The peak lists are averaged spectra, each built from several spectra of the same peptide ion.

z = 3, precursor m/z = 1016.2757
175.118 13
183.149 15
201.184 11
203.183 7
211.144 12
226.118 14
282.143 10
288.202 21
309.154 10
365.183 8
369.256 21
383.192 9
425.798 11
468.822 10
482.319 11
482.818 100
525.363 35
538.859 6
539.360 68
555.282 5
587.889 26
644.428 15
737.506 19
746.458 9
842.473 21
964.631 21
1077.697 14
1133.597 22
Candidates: {"[iTRAQ8plex]-K[iTRAQ8plex]LNLPILPTTTIGSFPQTVELR": "90%"}
Modified residues: an iTRAQ 8-plex tag on the N-terminus and an iTRAQ 8-plex tag on K1 | Calculated monoisotopic mass: 3045.8052 Da | Matched intensity: 73%
Identified fragments:
| m/z | ion |
|---|---|
| 175.12 | y1 |
| 183.15 | internal LP-28 |
| 211.14 | internal LP |
| 226.12 | internal PQ |
| 288.20 | y2 |
| 369.26 | b1^2 |
| 425.80 | b2^2 |
| 482.82 | b3^2 |
| 539.36 | b4^2 |
| 587.89 | b5^2 |
| 644.43 | b6^2 |
| 737.51 | b1 |
| 842.47 | y7 |
| 964.63 | b3 |
| 1133.60 | y10 |

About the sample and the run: The sample was sourced from Arabidopsis thaliana. MS/MS fragmentation: HCD.